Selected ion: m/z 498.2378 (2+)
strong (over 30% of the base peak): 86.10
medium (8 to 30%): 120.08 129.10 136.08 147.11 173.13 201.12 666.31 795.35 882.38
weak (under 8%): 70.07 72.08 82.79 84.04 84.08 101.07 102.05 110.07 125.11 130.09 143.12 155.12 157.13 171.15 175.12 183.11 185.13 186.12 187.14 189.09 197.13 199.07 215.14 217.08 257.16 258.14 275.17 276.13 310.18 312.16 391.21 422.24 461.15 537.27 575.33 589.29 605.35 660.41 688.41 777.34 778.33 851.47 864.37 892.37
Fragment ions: 147.11 y1 +K, 275.17 y2 +Q, 422.24 y3 +F, 537.27 y4 +D, 666.31 y5 +E, 795.35 y6 +E, 882.38 y7 +S, 201.12 b2 +LS, 129.10 y1-H2O, 130.09 y1-NH3, 257.16 y2-H2O, 258.14 y2-NH3, 777.34 y6-H2O, 778.33 y6-NH3, 864.37 y7-H2O, 183.11 b2-H2O, 312.16 b3-H2O, 173.13 a2, 189.09 internal-SE-CO, 199.07 internal-SE-H2O, 217.08 internal-SE, 276.13 internal-FQ, 461.15 internal-SEED, 84.04 immonium E-H2O, 84.08 immonium K-NH3, 86.10 immonium L/I, 101.07 immonium Q, 102.05 immonium E, 120.08 immonium F
Peptide: LSEEDFQK [99%]
PTMs: none; Intensity explained: 80%; Bonds covered: 7 of 7; Protein: Eukaryotic translation initiation factor 4 gamma 3-like (A0A7M6UG08); Location: 766-773

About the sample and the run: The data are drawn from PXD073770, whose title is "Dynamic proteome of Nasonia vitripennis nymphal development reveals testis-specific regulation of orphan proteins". Species of origin: Nasonia vitripennis. Peptides were generated by digestion with trypsin. Instrument used: Q Exactive HF.